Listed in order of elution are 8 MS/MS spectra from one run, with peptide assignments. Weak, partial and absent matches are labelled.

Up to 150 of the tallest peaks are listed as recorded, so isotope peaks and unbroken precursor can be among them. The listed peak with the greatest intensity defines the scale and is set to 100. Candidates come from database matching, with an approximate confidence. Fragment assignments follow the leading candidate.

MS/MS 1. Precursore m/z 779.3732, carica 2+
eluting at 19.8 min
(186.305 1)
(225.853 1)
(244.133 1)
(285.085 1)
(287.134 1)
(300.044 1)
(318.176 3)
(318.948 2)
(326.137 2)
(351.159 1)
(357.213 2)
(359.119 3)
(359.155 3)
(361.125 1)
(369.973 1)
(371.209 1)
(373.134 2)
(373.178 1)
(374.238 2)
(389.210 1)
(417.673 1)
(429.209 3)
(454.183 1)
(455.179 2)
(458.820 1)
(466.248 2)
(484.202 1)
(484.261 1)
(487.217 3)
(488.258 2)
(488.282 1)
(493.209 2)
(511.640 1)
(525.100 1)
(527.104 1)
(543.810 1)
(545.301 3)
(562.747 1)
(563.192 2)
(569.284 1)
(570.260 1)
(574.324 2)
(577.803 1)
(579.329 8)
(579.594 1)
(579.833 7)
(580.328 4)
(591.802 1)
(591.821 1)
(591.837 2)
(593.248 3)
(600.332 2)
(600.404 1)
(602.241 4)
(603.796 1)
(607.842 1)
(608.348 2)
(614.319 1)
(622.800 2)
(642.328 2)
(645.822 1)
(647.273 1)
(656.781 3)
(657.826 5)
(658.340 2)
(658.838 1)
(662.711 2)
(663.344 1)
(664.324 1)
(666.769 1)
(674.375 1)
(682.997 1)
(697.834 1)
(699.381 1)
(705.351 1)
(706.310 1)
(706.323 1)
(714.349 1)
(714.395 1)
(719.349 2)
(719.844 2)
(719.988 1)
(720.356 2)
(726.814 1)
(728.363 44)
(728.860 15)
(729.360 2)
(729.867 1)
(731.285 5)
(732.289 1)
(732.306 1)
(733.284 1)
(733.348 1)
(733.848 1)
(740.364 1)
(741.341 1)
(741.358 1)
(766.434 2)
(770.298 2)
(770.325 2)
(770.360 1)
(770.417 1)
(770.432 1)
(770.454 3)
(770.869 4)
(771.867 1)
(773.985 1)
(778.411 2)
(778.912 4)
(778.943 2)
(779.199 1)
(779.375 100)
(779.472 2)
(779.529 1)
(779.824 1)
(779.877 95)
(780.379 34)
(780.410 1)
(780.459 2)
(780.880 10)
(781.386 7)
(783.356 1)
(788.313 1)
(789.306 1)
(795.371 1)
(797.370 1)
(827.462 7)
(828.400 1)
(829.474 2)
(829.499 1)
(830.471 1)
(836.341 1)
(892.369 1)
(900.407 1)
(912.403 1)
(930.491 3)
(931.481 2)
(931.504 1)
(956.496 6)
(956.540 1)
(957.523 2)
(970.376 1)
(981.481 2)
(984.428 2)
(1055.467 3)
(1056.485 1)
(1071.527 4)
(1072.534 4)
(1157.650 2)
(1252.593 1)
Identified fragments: y3-NH3 (357.213); b3 (359.119); DKD internal (359.155); y3 (374.238); b9-NH3²⁺ (484.202); b4 (487.217); y5 (574.324); y11-NH3²⁺ (591.802); b5 (602.241); b12²⁺ (656.781); y12²⁺ (657.826); b13²⁺ (706.323); b6 (731.285); b6 13C (732.289); b7-H2O (770.298); precursor-H2O²⁺ (770.360); y7 (770.432); precursor-NH3²⁺ (770.869); precursor²⁺ (779.375); b7 (788.313); y8 (827.462); y9 (956.496); b9 (984.428); b10 (1055.467); y10 (1071.527); y10 13C (1072.534)
Putative peptide: [Carbamidomethyl]-GEDKDEGPVAEQVK
Estimated confidence: 0.70
Close rivals: anything else [0.30]

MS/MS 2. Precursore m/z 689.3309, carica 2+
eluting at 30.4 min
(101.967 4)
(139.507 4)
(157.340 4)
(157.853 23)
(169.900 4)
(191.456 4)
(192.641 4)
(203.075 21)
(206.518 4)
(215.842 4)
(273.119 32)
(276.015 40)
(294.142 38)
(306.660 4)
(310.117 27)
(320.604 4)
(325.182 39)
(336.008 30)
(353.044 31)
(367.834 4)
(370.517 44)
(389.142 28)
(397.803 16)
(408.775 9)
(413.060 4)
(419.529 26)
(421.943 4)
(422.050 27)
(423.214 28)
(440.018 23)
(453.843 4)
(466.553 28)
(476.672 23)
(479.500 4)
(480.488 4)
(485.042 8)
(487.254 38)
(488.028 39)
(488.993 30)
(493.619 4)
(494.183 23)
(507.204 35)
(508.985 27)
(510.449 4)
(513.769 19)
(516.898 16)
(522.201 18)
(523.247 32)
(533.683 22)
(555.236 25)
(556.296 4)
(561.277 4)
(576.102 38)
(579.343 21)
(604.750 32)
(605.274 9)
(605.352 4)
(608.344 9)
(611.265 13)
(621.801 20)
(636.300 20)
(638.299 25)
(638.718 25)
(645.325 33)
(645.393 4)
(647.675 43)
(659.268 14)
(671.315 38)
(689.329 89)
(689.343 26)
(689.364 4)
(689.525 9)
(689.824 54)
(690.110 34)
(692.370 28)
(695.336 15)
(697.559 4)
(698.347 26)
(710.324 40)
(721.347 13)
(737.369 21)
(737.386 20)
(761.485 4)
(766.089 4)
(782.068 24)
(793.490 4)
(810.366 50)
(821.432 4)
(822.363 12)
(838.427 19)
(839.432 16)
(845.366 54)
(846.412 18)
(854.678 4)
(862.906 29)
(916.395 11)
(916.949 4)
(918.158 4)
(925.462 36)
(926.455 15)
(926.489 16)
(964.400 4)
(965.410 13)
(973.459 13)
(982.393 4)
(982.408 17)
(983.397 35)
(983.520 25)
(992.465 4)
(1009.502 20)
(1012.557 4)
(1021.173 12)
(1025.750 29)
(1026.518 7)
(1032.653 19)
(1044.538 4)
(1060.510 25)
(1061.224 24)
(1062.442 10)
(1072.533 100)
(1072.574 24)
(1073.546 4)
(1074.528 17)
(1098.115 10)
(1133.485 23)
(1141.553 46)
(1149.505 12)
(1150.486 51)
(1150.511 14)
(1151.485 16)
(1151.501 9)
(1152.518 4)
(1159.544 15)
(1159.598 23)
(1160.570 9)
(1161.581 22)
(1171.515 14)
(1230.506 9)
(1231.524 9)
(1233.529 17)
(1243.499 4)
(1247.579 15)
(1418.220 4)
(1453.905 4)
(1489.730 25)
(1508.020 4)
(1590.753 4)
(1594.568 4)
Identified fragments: b6 (608.344); b12-NH3²⁺ (636.300); precursor²⁺ (689.329); b7 (737.386); b8 (838.427); b8 13C (839.432); b9 (925.462); y9-H2O (964.400); y9 (982.393); a10 (1044.538); b10 (1072.533); b10 13C (1073.546); b11-H2O (1141.553); y11 (1150.486); y11 13C (1151.485); b11 (1159.544)
Putative peptide: VKPAPDETSFSEA
Estimated confidence: 0.90
Residues whose order the peaks leave open: V1-K2, P3-A4, P5-D6, E12-A13

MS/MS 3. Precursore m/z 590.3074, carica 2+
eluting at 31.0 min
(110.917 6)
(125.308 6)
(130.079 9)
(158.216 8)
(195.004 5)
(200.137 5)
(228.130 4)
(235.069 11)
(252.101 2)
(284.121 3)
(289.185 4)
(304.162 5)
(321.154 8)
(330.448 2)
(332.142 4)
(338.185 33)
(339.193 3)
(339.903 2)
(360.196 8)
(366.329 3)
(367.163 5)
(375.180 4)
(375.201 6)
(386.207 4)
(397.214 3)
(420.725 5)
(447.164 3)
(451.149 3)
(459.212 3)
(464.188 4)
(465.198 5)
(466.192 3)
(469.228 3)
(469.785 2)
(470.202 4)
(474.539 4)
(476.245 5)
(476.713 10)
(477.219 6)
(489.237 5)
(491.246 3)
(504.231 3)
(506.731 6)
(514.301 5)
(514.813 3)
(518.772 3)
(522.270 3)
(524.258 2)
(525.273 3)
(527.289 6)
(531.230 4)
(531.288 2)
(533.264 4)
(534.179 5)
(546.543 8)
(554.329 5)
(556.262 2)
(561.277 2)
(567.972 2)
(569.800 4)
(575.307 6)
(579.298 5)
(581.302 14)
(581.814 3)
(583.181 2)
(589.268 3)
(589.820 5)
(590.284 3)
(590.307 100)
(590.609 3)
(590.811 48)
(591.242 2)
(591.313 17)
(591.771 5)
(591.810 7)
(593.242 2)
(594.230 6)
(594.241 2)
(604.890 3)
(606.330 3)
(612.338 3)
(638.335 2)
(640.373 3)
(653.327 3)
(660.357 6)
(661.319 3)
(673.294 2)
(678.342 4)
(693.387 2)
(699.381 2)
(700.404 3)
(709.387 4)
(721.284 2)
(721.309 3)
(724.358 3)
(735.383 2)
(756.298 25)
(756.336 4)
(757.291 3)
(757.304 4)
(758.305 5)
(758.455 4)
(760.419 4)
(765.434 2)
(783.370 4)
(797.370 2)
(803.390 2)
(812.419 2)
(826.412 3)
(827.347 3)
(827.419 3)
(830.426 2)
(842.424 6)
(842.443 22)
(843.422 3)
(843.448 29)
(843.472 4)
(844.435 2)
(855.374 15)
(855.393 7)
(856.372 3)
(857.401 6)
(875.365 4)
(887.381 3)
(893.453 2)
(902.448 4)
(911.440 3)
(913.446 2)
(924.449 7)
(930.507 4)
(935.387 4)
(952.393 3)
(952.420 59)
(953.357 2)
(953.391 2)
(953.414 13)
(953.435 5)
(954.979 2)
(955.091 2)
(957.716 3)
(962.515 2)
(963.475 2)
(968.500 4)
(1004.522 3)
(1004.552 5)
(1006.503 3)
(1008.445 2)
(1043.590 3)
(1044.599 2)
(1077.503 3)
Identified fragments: no ion series assigned
Putative peptide: no confident match

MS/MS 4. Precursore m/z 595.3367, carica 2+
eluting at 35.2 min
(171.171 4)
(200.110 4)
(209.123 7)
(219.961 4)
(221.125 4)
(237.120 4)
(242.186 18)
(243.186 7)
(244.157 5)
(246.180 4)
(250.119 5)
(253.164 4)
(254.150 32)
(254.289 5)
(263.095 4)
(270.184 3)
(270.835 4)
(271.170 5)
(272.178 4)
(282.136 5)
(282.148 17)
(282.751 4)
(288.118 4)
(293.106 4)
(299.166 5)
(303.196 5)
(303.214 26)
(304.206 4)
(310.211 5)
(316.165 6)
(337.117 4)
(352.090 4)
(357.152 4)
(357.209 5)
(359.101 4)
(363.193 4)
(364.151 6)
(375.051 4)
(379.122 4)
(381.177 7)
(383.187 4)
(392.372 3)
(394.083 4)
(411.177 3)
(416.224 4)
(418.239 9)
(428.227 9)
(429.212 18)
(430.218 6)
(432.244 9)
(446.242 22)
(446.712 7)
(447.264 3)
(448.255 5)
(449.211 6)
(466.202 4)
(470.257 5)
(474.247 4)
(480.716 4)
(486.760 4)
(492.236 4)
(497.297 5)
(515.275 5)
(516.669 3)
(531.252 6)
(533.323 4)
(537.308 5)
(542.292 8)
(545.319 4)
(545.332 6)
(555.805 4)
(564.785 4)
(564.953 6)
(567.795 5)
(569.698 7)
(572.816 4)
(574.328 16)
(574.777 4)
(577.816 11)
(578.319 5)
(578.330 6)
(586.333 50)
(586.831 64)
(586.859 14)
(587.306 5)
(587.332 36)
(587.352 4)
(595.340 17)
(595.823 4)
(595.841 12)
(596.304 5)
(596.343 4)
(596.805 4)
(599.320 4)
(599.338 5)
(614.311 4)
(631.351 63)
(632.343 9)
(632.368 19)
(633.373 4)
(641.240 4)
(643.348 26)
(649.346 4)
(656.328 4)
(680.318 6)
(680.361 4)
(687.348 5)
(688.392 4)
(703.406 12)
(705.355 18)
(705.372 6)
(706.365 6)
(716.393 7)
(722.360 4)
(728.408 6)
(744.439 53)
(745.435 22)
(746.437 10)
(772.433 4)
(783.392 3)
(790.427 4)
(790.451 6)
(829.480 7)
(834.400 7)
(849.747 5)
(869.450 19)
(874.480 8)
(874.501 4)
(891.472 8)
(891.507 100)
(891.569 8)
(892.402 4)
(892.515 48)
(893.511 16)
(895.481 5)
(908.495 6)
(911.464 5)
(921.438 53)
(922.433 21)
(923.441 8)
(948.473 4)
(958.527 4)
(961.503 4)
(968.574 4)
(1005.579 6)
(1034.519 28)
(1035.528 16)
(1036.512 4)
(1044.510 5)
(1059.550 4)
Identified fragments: no ion series assigned
Putative peptide: unidentified

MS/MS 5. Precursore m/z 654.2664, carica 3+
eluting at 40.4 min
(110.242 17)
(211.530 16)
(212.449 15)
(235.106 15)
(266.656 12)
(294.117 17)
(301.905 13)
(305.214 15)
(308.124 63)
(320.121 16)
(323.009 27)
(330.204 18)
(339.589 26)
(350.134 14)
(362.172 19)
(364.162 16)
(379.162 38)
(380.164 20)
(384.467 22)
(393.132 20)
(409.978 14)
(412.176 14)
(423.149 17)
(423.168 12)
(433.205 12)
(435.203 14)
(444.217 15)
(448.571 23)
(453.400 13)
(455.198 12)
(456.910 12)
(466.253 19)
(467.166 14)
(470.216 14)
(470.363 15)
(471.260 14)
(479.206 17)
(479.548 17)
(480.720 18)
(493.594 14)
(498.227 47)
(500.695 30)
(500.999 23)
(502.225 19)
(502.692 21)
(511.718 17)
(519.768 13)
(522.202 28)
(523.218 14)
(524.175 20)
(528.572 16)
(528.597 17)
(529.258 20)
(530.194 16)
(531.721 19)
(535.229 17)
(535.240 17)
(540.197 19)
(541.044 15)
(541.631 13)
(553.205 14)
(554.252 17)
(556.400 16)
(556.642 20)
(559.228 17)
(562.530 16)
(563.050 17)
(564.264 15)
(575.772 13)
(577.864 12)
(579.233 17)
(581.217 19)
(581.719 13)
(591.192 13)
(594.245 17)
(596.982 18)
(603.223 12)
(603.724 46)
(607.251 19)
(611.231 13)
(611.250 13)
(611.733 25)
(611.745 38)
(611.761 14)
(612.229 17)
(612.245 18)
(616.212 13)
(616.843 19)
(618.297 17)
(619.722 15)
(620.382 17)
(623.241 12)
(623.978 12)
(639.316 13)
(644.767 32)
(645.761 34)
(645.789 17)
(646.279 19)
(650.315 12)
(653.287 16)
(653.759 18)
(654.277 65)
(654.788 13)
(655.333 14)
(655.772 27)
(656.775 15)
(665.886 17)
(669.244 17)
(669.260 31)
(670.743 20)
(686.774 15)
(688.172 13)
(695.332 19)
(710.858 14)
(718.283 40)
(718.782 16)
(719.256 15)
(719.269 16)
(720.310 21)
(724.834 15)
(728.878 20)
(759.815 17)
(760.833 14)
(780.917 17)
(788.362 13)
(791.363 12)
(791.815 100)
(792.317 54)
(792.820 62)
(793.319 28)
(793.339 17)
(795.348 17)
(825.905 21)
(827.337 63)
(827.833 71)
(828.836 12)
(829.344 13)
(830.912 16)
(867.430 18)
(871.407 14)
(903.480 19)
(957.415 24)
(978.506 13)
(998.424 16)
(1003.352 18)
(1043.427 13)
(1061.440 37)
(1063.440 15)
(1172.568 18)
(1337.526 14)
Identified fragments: b3 (308.124); b4 (379.162); b4 13C (380.164); y9-CH4SO²⁺ (579.233); y9²⁺ (611.231); y11²⁺ (718.283); y11²⁺ 13C (718.782); y5 (720.310); y12-CH4SO²⁺ (759.815); y12²⁺ (791.815); y12²⁺ 13C (792.317); y12²⁺ 13C2 (792.820); y12²⁺ 13C3 (793.319); y13²⁺ (827.337); y13²⁺ 13C (827.833); y8-H2O (1043.427); y8 (1061.440)
Putative peptide: SGYAFVDC[Carbamidomethyl]PDEHW[Dioxidation]AM[Oxidation]K
Estimated confidence: 0.30
Close rivals: anything else [0.70]

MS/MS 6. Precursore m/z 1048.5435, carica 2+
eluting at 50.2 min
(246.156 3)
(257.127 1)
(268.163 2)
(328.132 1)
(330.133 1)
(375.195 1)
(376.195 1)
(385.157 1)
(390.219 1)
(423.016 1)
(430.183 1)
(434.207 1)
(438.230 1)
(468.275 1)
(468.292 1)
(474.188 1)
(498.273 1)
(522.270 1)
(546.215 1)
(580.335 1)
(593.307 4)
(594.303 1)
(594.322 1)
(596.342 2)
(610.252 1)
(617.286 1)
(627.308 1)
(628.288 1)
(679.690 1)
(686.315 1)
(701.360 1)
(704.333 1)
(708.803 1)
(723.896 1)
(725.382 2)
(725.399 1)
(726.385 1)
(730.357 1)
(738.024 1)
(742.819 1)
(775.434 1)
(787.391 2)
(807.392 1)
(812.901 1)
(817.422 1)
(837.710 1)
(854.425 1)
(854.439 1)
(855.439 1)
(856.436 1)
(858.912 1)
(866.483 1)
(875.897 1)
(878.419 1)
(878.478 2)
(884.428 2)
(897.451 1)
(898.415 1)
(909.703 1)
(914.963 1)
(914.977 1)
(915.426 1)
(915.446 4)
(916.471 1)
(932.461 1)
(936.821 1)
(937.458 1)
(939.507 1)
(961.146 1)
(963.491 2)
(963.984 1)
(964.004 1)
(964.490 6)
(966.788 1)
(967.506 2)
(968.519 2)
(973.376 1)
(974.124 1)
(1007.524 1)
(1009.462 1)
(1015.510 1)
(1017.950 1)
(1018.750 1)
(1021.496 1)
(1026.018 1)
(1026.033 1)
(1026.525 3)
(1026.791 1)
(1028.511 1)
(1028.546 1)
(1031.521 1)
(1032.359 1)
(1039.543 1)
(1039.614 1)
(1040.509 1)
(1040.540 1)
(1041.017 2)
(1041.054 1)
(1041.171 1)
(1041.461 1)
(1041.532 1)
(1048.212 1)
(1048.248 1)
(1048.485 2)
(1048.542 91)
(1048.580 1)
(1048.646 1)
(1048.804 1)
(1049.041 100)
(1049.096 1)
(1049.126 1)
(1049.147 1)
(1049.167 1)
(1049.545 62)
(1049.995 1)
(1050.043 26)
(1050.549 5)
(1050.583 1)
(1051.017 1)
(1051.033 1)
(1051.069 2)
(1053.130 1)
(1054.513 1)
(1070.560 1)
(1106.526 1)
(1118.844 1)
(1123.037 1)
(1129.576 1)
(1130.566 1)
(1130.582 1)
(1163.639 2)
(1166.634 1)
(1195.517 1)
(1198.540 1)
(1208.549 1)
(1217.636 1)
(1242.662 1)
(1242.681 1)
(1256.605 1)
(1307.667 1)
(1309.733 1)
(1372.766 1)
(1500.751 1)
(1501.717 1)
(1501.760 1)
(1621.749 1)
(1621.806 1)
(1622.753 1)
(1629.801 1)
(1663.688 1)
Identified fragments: y2 (246.156); b2 (268.163); y3 (375.195); b4 (468.275); y4 (522.270); y5 (593.307); b5 (596.342); b6 (725.382); b6 13C (726.385); y6 (730.357); y7 (787.391); b7 (854.425); y8-NH3 (898.415); y16²⁺ (914.963); y8 (915.446); y17²⁺ (963.491); y17²⁺ 13C (963.984); b8 (967.506); y9 (1028.511); precursor-H2O²⁺ (1039.543); precursor²⁺ (1048.542); y10 (1129.576); y10 13C (1130.582); b10-H2O (1163.639); y11 (1242.662); y13 (1500.751); y13 13C (1501.760)
Putative peptide: [Carbamidomethyl]-IPLSQEEITLQGHAFEAR
Estimated confidence: 0.90
Residues whose order the peaks leave open: L3-S4, A17-R18

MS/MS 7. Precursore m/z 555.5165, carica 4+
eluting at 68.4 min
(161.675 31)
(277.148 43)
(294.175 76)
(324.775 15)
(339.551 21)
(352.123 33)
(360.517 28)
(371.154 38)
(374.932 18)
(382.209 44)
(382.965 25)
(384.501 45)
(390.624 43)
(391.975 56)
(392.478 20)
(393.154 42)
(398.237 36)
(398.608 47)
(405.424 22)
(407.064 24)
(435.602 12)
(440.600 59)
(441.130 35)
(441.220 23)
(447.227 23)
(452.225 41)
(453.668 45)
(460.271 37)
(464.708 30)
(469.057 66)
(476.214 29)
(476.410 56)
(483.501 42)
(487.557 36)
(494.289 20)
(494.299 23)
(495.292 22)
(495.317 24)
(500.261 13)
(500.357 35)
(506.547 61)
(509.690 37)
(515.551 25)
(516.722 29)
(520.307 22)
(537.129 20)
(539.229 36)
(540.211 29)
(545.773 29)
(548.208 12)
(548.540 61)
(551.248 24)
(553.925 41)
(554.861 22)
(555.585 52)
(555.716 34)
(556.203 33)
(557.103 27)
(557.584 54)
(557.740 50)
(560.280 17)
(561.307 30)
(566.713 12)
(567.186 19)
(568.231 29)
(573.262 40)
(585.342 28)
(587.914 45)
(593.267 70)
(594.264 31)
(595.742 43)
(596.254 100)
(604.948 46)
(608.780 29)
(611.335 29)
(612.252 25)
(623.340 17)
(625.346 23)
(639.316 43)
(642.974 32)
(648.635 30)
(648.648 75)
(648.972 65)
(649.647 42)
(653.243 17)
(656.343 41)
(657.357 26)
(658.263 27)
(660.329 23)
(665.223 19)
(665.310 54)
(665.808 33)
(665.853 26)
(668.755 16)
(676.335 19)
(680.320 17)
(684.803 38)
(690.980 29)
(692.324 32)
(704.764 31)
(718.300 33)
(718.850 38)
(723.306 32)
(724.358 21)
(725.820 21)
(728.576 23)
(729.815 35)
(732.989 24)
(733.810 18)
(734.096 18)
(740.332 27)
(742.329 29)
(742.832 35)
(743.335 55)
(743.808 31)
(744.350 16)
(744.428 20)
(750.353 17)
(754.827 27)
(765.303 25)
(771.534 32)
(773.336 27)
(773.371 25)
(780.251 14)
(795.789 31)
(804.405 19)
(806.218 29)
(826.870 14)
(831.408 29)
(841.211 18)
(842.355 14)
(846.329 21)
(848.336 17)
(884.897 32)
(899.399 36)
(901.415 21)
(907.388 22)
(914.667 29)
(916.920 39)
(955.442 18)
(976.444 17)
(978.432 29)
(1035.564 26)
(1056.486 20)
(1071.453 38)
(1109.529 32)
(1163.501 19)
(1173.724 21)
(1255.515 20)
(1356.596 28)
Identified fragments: y4 (494.299); b5 (561.307); y5 (623.340); b6-NH3 (657.357); y12²⁺ (665.310); y12²⁺ 13C (665.808); y13²⁺ (729.815); y14²⁺ (773.336); y8 (976.444)
Putative peptide: LYIGNLSENAAPSDLESIFK, carrying a calcium ion in place of two protons (+37.947 Da) at an undetermined site
Estimated confidence: 0.40
Close rivals: anything else [0.60]

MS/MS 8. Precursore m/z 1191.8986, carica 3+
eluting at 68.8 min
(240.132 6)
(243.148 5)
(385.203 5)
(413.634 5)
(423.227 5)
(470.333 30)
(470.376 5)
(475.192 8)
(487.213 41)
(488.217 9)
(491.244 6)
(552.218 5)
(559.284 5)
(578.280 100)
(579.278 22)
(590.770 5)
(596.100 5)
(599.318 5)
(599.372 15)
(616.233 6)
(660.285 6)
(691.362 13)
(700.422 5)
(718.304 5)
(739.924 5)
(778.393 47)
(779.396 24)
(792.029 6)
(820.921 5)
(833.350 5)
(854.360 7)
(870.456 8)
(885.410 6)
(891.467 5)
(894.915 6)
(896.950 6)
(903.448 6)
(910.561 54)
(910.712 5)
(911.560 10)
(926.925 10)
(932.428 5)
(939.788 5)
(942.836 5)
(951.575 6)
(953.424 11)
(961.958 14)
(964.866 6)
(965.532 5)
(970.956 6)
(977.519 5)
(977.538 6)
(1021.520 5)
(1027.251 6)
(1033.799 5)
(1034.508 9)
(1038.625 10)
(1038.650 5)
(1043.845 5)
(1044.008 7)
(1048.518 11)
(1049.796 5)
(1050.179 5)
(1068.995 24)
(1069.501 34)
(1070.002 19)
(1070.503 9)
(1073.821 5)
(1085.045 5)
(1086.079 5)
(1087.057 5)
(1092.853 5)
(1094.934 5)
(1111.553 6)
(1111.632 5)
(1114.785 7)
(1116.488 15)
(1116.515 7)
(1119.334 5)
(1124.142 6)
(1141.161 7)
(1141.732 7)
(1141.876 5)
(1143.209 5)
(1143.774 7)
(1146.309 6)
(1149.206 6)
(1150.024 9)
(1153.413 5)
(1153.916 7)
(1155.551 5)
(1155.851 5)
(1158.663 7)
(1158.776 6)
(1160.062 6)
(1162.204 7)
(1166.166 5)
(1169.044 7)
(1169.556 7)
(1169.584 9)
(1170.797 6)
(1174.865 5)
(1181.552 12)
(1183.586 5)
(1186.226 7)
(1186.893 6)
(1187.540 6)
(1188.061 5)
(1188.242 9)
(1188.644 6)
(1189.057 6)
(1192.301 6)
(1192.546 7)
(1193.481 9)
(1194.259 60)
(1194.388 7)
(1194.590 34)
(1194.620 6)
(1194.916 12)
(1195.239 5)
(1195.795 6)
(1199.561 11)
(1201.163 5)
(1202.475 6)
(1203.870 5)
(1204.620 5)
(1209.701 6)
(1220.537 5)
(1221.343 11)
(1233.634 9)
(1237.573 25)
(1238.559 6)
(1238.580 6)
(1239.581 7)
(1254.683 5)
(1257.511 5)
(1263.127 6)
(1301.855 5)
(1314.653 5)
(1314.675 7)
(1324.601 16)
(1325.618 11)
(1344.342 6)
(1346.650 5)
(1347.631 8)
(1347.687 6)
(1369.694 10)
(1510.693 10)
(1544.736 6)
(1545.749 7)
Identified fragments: b4 (487.213); b4 13C (488.217); y4 (491.244); y5 (578.280); y5 13C (579.278); y6 (691.362); y7 (778.393); y7 13C (779.396); y8 (891.467); y18²⁺ (961.958); b11-H2O (1181.552); precursor-NH3³⁺ (1186.226); y22²⁺ (1188.061); b11 (1199.561); y11-NH3 (1220.537); y11 (1237.573); y11 13C (1238.580); y11 13C2 (1239.581); y12 (1324.601)
Putative peptide: [Carbamidomethyl]-SNLDPSNVDSLFYAAQASQALSGC[Carbamidomethyl]EISISNETK
Estimated confidence: 0.35
Close rivals: anything else [0.65]

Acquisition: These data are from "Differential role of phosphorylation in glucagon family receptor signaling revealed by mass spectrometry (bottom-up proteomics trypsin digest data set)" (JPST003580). The sample was sourced from Homo sapiens. Sample details: strain: FreeStyle 293-F; material: cells; treatment: biotinylated GCGR antagonist; dose: 1 µM; time: 10 min. The protease here was trypsin.